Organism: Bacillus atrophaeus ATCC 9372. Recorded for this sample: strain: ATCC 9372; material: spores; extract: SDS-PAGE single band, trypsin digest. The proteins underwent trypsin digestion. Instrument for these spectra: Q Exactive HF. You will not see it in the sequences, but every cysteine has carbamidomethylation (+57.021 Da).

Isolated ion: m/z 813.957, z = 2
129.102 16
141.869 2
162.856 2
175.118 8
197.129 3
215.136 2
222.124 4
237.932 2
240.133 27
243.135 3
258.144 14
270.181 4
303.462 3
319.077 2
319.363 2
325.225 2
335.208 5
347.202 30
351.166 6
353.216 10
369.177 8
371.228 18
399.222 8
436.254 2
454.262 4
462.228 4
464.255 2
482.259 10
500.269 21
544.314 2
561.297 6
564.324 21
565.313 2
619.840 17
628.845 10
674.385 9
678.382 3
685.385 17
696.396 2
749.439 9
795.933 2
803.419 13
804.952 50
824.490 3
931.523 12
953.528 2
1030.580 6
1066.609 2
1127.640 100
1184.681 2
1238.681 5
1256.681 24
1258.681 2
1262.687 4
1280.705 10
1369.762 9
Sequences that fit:
  EKIEPVKEIVDTAR [confident]
Mods: none
Matched intensity: 86%
Species: Bacillus atrophaeus
Order not shown by the fragments: T12-A13
Annotation:
129.102 16 n/a
141.869 2 n/a
162.856 2 n/a
175.118 8 y1
197.129 3 int. PV
215.136 2 n/a
222.124 4 n/a
237.932 2 n/a
240.133 27 b2-H2O
243.135 3 int. IE
258.144 14 b2
270.181 4 n/a
303.462 3 n/a
319.077 2 n/a
319.363 2 n/a
325.225 2 int. PVK
335.208 5 n/a
347.202 30 y3
351.166 6 n/a
353.216 10 b3-H2O
369.177 8 n/a
371.228 18 b3
399.222 8 n/a
436.254 2 n/a
454.262 4 int. EPVK
462.228 4 y4
464.255 2 n/a
482.259 10 b4-H2O
500.269 21 b4
544.314 2 n/a
561.297 6 y5
564.324 21 y10²⁺
565.313 2 n/a
619.840 17 y11-H2O²⁺
628.845 10 y11²⁺
674.385 9 y6
678.382 3 b6-H2O
685.385 17 y12²⁺
696.396 2 b6
749.439 9 y13²⁺
795.933 2 n/a
803.419 13 y7
804.952 50 prec-H2O²⁺
824.490 3 b7
931.523 12 y8
953.528 2 b8
1030.580 6 y9
1066.609 2 b9
1127.640 100 y10
1184.681 2 n/a
1238.681 5 y11-H2O
1256.681 24 y11
1258.681 2 n/a
1262.687 4 b11-H2O
1280.705 10 b11
1369.762 9 y12